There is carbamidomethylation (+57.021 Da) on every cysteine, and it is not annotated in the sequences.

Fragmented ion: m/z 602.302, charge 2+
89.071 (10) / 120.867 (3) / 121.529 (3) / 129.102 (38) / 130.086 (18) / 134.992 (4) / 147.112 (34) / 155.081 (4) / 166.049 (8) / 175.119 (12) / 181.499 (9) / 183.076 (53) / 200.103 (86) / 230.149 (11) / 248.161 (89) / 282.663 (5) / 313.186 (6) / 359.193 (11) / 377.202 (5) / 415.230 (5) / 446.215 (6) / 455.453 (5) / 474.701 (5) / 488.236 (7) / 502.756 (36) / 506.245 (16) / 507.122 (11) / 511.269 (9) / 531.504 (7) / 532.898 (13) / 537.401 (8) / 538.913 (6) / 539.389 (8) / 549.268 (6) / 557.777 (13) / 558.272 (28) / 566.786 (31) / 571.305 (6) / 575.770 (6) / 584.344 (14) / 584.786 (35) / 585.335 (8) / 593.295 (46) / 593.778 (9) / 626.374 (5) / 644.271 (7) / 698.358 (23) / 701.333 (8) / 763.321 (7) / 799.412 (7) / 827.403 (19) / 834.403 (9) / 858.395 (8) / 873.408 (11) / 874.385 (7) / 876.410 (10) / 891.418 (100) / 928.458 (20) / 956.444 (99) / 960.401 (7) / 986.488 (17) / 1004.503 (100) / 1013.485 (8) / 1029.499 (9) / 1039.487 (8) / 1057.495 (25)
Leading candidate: AQLGGRDEETK (prob. 0.99)
Modified residues: none
Chemical formula: C48H82N16O20
Calculated mass: 1202.5891 Da
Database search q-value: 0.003
Protein match: Transmembrane protein (KIW84_020051, A0A9D5B7C0)
Location: 42-52
Organism: Pisum sativum
Assignments: y1-18 at 129.10 | y1-17 at 130.09 | y1 at 147.11 | b2-17 at 183.08 | b2 at 200.10 | y2-18 at 230.15 | y2 at 248.16 | b3 at 313.19 | y3-18 at 359.19 | y3 at 377.20 | y8(2+) at 446.22 | y4-18 at 488.24 | y9(2+) at 502.76 | y4 at 506.25 | y10-18(2+) at 557.78 | y10-17(2+) at 558.27 | y10(2+) at 566.79 | parent-18(2+) at 593.30 | parent-17(2+) at 593.78 | b7 at 698.36 | a8 at 799.41 | b8 at 827.40 | y7 at 834.40 | y8-18 at 873.41 | y8-17 at 874.39 | y8 at 891.42 | b9 at 956.44 | y9-18 at 986.49 | y9 at 1004.50 | a10 at 1029.50 | b10-18 at 1039.49 | b10 at 1057.50

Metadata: The sample was sourced from Lathyrus oleraceus. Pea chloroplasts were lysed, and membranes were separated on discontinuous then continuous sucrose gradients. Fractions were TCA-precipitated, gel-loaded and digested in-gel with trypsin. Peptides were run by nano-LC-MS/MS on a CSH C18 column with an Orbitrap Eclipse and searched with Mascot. Sample conditions: material: chloroplast membrane fraction; extract: sucrose gradient membrane fraction, in-gel tryptic digest. Proteins were subjected to digestion with trypsin. Which instrument? Orbitrap Eclipse.